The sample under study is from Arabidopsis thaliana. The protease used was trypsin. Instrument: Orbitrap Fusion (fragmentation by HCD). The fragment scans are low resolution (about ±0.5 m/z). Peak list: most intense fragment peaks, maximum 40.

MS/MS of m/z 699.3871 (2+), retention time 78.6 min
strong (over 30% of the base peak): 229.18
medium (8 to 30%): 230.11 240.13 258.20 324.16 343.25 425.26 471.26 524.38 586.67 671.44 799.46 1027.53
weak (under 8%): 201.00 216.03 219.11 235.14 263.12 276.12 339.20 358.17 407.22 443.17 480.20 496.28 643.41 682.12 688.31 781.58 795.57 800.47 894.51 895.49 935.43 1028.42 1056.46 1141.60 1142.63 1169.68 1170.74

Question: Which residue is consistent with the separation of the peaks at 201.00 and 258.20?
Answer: The match is glycine (G): gap 57.20, residue mass 57.02.

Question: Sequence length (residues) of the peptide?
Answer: 13 residues.

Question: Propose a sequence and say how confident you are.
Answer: LSGLPPETVFQPL
Assignment confidence: secure

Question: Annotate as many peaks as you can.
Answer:
ion	m/z
y2	229.18
y9	1027.53
b2	201.00
b3	258.20
b8	795.57
b9	894.51
b11	1169.68
y3-H2O	339.20
b3-H2O	240.13
a4	343.25
a11	1141.60
y9 iso1	1028.42
b11 iso1	1170.74